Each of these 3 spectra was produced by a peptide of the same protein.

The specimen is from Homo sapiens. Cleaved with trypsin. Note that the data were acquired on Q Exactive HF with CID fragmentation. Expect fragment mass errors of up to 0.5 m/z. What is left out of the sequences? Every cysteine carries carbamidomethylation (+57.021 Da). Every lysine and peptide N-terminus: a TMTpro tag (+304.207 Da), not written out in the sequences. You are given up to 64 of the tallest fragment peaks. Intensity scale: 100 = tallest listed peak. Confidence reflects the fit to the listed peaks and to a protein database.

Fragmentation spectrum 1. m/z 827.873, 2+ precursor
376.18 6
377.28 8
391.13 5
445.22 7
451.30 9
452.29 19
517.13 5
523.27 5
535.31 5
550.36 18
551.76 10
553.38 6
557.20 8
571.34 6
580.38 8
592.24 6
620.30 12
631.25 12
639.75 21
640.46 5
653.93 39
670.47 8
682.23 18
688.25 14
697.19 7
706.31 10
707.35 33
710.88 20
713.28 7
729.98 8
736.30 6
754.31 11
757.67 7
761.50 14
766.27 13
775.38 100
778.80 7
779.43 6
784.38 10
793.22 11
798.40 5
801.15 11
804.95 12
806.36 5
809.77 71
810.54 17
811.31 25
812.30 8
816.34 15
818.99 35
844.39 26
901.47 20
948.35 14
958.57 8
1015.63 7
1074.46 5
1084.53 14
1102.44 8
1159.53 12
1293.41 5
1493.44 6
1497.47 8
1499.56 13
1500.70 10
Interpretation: GGSGGSHGGGSGFGGES
How sure: 0.99
Other possibilities: -
Labelled peaks:
b16 2+	775.38
b13 2+	653.93
prec-H2O 2+	818.99
b6	707.35
b7	844.39
y10	811.31
b8	901.47
b15 2+	710.88
a7	816.34
b11-H2O	1084.53
y11	948.35
b5	620.30
b12	1159.53
y9	754.31
y10-H2O	793.22
b11 2+	551.76
b8 2+	451.30
y10 iso1	812.30
b12 2+	580.38
b11	1102.44
b9	958.57
b10	1015.63
y8	697.19
y6	553.38
a5	592.24
y9-H2O	736.30
y16	1293.41
a2	391.13
a4	535.31

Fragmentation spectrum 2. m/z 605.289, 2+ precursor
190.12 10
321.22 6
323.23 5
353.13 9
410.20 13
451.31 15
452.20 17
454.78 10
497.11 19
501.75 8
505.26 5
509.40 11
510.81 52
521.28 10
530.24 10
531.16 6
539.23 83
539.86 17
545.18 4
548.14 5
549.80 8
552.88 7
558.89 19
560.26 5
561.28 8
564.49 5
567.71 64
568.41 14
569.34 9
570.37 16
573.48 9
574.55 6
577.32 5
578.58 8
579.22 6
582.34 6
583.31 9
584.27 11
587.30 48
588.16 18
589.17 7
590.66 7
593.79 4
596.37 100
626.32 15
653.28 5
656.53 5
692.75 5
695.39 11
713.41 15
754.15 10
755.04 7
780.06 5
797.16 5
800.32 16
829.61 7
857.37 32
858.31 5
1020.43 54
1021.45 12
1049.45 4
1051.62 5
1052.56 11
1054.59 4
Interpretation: FSSSSGYGGG
How sure: 0.99
Other possibilities: -
Labelled peaks:
prec-H2O 2+	596.37
b2	539.23
b7	1020.43
b6	857.37
y6	497.11
b1	452.20
b5	800.32
b4	713.41
b3	626.32
y5	410.20
b7 iso1	1021.45
b4-H2O	695.39
y7	584.27
b2-H2O	521.28
y3	190.12
y4	353.13
b6 iso1	858.31
y8-H2O	653.28
a8	1049.45

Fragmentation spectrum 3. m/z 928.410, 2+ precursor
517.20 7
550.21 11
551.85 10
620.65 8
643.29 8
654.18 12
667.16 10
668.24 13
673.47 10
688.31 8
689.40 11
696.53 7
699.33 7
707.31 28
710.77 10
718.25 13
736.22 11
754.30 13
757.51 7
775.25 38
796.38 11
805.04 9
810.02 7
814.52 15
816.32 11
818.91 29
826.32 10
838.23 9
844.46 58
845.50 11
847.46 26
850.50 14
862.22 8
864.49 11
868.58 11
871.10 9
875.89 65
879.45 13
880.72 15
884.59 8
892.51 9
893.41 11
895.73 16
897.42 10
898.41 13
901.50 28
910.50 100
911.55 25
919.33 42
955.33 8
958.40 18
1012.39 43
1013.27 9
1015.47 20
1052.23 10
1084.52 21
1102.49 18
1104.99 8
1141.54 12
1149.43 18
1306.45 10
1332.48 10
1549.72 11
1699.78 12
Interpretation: GGSGGSHGGGSGFGGESGGS
How sure: 0.99
Other possibilities: -
Labelled peaks:
b19 2+	875.89
b7	844.46
y13	1012.39
prec-H2O 2+	919.33
b16 2+	775.25
b17 2+	818.91
b6	707.31
b8	901.50
b18 2+	847.46
b11-H2O	1084.52
b10	1015.47
b11	1102.49
b9	958.40
y14	1149.43
y9	754.30
y11	898.41
b12-H2O	1141.54
y7	550.21
a7	816.32
b16	1549.72
b6-H2O	689.40
b7 iso1	845.50
b11 2+	551.85
b7-H2O	826.32
y17-H2O	1332.48
y13 iso1	1013.27
y12	955.33
b17-H2O 2+	810.02

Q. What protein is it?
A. Keratin, type I cytoskeletal 9 (KRT9, P35527).

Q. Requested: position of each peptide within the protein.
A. FSSSSGYGGG (47-56), GGSGGSHGGGSGFGGES (580-596), GGSGGSHGGGSGFGGESGGS (580-599).

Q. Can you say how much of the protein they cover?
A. 5% of the sequence (30 out of 623 residues).